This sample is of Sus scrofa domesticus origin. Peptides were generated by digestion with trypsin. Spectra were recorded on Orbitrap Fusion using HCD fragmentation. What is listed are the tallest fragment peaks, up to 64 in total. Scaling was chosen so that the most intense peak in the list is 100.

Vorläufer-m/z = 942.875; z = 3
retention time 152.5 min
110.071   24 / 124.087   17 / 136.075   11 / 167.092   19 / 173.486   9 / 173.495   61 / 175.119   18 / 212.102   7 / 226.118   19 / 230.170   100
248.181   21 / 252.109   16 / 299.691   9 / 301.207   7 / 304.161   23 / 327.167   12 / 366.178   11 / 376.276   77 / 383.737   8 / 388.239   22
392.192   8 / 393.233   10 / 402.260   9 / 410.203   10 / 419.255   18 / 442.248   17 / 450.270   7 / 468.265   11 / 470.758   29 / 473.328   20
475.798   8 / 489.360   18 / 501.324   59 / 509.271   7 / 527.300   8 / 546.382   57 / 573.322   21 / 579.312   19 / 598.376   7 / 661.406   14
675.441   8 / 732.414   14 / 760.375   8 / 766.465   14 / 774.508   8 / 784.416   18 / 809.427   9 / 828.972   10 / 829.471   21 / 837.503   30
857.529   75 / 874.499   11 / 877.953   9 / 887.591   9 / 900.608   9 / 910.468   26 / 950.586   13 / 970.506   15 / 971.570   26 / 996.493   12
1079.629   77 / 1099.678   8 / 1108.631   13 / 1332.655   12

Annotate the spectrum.
mz,ion
110.071,Imm-H
212.102,internal NP
226.118,internal PQ
230.170,cleaved tag
252.109,internal HN
327.167,internal PQT
376.276,y1
388.239,b2
450.270,internal PPAAL
473.328,a3
489.360,y2
501.324,b3
546.382,y3
579.312,internal PPAALE
598.376,b4
661.406,y4
766.465,b6
837.503,b7
857.529,y6
874.499,y14++
950.586,b8
971.570,y7
1079.629,b9
1108.631,y8

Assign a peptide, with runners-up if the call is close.
(tmt)-GTLPPAALEPQTTVIHNPVDGIK(tmt)
ID confidence: 99%
Also possible: none close

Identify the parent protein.
calcium/calmodulin-dependent protein kinase (CAMK2B, A0A4X1UCJ5), residues 345 to 367.

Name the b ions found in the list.
b2, b3, b4, b6, b7, b8 and b9.

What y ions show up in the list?
y1, y2, y3, y4, y6, y7, y8 and y14.

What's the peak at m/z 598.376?
The peak at m/z 598.376 comes from b4, that is, the first 4 residues (GTLP), charge 1+.